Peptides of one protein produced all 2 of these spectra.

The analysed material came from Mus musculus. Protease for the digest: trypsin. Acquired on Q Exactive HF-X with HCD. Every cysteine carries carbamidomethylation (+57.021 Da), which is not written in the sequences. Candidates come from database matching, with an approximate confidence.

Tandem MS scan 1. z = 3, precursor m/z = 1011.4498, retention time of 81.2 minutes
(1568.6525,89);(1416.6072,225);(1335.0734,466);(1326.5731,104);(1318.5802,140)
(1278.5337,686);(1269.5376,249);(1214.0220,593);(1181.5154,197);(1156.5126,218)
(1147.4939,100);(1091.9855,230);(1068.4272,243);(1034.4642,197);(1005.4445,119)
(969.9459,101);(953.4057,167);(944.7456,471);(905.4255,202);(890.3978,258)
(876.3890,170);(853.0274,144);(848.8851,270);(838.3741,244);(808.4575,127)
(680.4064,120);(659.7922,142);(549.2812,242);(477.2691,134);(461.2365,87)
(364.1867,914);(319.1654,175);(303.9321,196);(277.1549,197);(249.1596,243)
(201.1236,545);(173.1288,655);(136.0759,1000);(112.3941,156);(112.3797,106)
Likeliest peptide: SLYLEDEDEEIKSYHLDDSSDTLCR
Estimated probability: 0.99
Alternative assignments: none close
Peak assignments:
mz,ion
136.0759,imm(Y)
173.1288,a2
201.1236,b2
249.1596,internal LY-CO
277.1549,internal LY
364.1867,b3
477.2691,b4
549.2812,y4
659.7922,y11^2
838.3741,y7
848.8851,y14^2
905.4255,y15^2
944.7456,y23^3
953.4057,y8
969.9459,y16^2
1005.4445,p-H2O^3
1034.4642,y17^2
1068.4272,y9
1091.9855,y18^2
1147.4939,y19-H2O^2
1156.5126,y19^2
1181.5154,y10
1214.0220,y20^2
1269.5376,y21-H2O^2
1278.5337,y21^2
1318.5802,y11
1326.5731,y22-NH3^2
1335.0734,y22^2
1416.6072,y23^2
1568.6525,y13

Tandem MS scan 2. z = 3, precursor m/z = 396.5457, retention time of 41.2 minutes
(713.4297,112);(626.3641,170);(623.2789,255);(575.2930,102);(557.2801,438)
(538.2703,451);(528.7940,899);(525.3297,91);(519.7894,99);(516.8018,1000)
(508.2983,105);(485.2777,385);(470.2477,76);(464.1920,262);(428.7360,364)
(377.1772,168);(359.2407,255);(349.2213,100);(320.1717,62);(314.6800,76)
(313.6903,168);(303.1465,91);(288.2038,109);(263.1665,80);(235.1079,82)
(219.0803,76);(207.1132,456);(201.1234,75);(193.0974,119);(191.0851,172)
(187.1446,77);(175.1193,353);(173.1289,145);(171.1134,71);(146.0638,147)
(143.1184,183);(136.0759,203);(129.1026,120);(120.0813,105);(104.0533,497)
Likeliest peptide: MSLTETPPRR
Estimated probability: 0.99
Alternative assignments: none close
Peak assignments:
mz,ion
104.0533,imm(M)
175.1193,y1
191.0851,a2
219.0803,b2
263.1665,y4^2
313.6903,y5^2
428.7360,y7^2
485.2777,y8^2
508.2983,y4-NH3
519.7894,y9-H2O^2
525.3297,y4
528.7940,y9^2

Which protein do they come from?
Mitotic interactor and substrate of PLK1 (Misp, Q9D279).

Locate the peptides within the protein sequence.
SLYLEDEDEEIKSYHLDDSSDTLCR (80-104), MSLTETPPRR (303-312).

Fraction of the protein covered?
Sequence coverage: 35/648 residues, 5%.